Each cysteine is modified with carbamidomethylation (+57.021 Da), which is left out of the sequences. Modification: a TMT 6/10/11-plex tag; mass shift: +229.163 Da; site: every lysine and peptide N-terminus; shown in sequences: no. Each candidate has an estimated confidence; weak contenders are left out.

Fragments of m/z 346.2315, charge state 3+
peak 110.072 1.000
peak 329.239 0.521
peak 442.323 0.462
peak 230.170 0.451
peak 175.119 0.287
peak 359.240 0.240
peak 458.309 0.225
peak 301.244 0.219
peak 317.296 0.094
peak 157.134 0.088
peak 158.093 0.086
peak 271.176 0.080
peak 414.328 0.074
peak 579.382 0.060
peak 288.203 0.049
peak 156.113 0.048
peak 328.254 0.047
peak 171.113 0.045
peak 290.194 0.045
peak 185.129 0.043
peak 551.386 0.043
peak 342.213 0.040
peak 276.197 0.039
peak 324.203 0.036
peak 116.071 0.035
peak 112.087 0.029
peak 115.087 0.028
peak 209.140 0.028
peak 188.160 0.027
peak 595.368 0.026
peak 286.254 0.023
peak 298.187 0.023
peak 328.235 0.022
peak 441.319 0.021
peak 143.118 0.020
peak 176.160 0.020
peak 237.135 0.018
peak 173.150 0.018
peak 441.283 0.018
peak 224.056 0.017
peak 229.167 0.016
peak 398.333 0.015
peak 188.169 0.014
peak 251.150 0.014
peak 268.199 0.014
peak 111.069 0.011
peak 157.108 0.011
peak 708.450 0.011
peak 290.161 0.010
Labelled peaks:
- y1, 175.119
- y2, 288.203
- y3, 359.240
- y4, 458.309
- y5, 595.368
- y5^2, 298.187
- y6, 708.450
- b1, 329.239
- b2, 442.323
- b3, 579.382
- b3^2, 290.194
- y1-18, 157.108
- y1-17, 158.093
- y2-17, 271.176
- y3-17, 342.213
- y4-17, 441.283
- a1, 301.244
- a2, 414.328
- a3, 551.386
- VA-28 internal, 143.118
- AL-28 internal, 157.134
- VA internal, 171.113
- AL internal, 185.129
- HV-28 internal, 209.140
- HV internal, 237.135
- LH internal, 251.150
- imm H, 110.072
- imm R-17, 112.087
- tag ion, 230.170
Ranked matches: {"VLHVALR": "99%"}
PTMs: only the fixed ones; Error: -2.8 ppm; Explained intensity: 88%; Bonds covered: 6 of 6; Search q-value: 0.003; Residues the ladder does not order: none

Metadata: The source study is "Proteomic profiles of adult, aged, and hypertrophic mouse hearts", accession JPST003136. Sample source (organism): Mus musculus. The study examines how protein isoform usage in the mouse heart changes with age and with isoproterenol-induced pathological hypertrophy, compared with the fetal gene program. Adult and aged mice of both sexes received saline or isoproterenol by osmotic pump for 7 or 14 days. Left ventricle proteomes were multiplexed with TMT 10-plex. Sample conditions: strain: C57BL/6J; material: heart left ventricle. For digestion, trypsin was used. Spectra were acquired by HCD fragmentation; the instrument was Q Exactive.